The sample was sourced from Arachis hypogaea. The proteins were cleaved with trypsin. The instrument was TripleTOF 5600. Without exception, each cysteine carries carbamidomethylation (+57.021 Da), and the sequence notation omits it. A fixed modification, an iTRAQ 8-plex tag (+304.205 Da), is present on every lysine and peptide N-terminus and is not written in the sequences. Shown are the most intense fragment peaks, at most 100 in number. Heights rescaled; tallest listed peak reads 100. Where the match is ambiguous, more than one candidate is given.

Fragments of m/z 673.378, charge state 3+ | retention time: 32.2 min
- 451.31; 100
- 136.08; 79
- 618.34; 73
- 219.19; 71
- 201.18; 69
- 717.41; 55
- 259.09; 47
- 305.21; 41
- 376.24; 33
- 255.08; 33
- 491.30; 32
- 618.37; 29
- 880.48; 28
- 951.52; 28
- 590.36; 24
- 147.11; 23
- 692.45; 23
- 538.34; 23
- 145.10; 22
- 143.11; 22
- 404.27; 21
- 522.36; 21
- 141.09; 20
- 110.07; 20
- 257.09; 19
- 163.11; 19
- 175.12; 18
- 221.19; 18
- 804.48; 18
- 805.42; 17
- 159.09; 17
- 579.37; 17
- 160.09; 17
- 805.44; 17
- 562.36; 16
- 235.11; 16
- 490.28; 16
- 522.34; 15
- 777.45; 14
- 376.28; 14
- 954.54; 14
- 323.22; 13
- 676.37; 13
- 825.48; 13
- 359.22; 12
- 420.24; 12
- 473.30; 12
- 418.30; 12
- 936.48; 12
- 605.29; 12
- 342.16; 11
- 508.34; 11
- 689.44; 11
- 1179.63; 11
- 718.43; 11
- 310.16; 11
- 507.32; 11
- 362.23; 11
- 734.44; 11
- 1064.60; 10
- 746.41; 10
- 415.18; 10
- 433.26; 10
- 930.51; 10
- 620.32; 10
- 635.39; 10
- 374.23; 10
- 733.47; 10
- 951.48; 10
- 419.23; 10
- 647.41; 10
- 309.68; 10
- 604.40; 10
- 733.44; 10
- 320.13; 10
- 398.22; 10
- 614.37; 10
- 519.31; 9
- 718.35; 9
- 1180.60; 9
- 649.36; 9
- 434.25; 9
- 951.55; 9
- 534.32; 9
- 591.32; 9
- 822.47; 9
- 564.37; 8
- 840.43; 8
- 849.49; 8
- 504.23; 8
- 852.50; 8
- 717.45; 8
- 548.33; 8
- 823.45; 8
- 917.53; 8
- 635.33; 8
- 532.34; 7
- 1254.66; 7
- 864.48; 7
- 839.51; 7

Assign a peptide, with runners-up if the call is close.
ANQVYAIDFGLAK [confident, 98%]

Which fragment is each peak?
136.08 -> Y immonium, 376.24 -> b1, 451.31 -> y1, 490.28 -> b2, 522.36 -> y2, 534.32 -> y7^2+, 590.36 -> a3, 618.34 -> b3, 692.45 -> y4, 717.41 -> b4, 839.51 -> y5, 880.48 -> b5, 951.52 -> b6, 954.54 -> y6, 1064.60 -> b7, 1179.63 -> b8

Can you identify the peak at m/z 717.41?
The signal at m/z 717.41 corresponds to b4, namely the first 4 residues (ANQV), charge 1+.

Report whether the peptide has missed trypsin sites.
Missed cleavages: none.